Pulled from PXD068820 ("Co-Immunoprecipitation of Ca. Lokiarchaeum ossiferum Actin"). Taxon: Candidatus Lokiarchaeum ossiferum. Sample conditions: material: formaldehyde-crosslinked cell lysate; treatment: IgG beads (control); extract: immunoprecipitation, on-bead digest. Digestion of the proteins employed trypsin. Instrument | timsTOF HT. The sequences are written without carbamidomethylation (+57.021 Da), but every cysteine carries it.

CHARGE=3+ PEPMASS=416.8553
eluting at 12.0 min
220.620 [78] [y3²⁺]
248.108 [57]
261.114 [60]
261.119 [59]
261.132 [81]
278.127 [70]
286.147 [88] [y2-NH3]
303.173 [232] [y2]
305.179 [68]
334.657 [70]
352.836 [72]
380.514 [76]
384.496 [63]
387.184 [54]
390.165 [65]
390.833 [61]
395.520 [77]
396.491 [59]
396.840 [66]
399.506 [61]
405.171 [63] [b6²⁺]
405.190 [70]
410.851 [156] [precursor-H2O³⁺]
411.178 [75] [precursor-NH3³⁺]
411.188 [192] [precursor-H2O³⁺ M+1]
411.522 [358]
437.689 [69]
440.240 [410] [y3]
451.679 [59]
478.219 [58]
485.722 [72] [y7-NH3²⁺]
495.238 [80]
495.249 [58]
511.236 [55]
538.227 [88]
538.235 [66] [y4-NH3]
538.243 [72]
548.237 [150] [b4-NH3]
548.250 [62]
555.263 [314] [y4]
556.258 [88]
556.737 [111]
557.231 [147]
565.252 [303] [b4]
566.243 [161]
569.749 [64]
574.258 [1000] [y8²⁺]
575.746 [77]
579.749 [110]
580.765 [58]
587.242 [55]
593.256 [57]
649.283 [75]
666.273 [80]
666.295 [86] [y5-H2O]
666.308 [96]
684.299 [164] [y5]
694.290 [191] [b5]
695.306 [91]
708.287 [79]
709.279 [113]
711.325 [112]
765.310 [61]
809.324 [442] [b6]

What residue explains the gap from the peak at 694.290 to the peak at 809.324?
Measured gap 115.034 versus residue mass 115.027: a match to aspartate (D).

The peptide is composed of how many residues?
It has 9 residues.

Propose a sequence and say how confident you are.
1. TCRFEDHQR, probability 0.99